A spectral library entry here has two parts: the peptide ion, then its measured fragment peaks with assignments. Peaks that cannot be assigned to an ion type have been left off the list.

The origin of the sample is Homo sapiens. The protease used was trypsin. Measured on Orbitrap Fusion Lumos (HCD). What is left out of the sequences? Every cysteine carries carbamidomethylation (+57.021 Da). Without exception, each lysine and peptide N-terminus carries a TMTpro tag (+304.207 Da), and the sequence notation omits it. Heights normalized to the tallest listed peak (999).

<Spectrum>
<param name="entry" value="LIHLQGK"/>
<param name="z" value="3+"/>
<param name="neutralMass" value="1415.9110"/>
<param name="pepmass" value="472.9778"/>
<peak_mz>110.071 223.155 226.163 242.149 251.150 254.674 305.214 310.190 334.724 364.233 379.208 390.303 391.266 418.298 443.774 451.320 455.295 467.302 503.387 508.341 531.382 618.388 619.373 636.399 640.446 668.441 749.483 753.530 781.525 886.542 909.583</peak_mz>
<height>658 54 24 25 89 26 67 24 369 20 14 69 41 464 38 93 27 15 51 386 999 42 184 258 77 234 127 19 33 26 17</height>
<label>"imm. H" "internal IH-CO" "y1^2" "internal LQ" "internal IH" "y2^2" "tag ion" "y3-NH3^2" "b3^2" "internal IHL" "internal HLQ" "a1" "b4^2" "b1" "y5^2" "y1" "b5^2" "prec-NH3^3" "a2" "y2" "b2" "y3-H2O" "y3-NH3" "y3" "a3" "b3" "y4" "a4" "b4" "y5" "b5"</label>
</Spectrum>
Match confidence: 0.99